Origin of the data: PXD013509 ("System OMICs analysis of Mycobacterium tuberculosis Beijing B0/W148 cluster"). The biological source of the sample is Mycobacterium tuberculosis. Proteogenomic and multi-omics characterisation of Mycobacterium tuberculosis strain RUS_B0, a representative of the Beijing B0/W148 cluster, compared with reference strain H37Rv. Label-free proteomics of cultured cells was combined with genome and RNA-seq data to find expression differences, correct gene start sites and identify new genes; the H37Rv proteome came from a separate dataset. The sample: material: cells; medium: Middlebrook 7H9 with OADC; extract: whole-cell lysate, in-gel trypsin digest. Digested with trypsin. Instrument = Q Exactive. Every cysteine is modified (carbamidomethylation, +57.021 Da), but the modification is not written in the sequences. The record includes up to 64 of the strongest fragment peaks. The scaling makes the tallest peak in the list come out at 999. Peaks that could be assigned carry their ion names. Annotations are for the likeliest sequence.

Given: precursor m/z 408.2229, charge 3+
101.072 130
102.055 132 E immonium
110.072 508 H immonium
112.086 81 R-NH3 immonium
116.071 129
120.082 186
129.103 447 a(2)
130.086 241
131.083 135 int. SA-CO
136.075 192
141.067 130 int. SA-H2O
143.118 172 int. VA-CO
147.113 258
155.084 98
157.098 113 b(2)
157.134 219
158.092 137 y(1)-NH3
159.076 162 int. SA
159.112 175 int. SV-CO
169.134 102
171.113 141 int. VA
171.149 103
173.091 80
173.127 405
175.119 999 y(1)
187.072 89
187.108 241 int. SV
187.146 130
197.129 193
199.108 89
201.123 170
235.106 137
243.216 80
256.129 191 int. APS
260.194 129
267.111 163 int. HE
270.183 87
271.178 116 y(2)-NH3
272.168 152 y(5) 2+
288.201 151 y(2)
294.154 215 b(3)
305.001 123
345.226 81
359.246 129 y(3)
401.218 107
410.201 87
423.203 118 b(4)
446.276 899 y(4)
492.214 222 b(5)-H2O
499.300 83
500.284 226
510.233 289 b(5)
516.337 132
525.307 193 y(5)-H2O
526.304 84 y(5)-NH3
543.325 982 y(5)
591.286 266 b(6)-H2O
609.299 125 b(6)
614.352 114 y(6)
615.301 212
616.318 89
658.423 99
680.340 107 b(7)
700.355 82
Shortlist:
#1 GVHESVAPSALR	near certain, 99%
Modifications: none | Formula: C52H87N17O17 | Error: +0.2 ppm | Matched intensity: 64% | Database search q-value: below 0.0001 | Species: Mycobacterium tuberculosis | Order not fixed by the main ion series: G1-V2